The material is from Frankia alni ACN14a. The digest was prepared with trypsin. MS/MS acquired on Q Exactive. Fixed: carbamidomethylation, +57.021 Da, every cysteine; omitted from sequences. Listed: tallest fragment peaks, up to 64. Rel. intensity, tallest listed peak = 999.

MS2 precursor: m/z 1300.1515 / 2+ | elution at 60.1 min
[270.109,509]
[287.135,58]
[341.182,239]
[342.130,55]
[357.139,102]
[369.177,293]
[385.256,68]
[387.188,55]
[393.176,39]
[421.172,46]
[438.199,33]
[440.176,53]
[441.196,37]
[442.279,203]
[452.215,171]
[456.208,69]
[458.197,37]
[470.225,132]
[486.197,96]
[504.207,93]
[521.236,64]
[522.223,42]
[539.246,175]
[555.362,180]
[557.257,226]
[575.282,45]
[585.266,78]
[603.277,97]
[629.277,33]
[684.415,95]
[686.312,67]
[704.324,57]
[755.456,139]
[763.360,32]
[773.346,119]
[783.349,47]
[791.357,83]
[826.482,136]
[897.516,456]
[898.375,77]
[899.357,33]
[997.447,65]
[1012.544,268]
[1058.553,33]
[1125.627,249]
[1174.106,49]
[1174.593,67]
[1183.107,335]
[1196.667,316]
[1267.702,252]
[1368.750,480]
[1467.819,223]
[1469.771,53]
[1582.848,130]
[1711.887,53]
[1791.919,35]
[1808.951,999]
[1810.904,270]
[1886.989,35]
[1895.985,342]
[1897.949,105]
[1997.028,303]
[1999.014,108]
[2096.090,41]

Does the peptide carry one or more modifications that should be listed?
Negative.

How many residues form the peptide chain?
Peptide length = 26 residues.

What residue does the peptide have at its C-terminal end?
R, arginine.

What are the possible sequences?
FSPGDVTSPEDVTAALDAAAELGPLR
P(correct): 99%

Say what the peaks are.
385.256 y3, 442.279 y4, 555.362 y5, 826.482 y8, 897.516 y9, 1012.544 y10, 1125.627 y11, 1196.667 y12, 1267.702 y13, 1368.750 y14, 1467.819 y15, 1582.848 y16, 1711.887 y17, 1808.951 y18, 1895.985 y19, 1997.028 y20, 2096.090 y21, 1183.107 y24(2+), 504.207 b5, 603.277 b6, 704.324 b7, 791.357 b8, 1791.919 y18-17, 1174.106 y24-18(2+), 1174.593 y24-17(2+), 486.197 b5-18, 585.266 b6-18, 686.312 b7-18, 773.346 b8-18, 575.282 a6, 763.360 a8, 270.109 int(PGD), 342.130 int(PED), 357.139 int(SPGD), 369.177 int(PGDV), 387.188 int(DVTA), 441.196 int(PEDV), 470.225 int(PGDVT), 557.257 int(PGDVTS)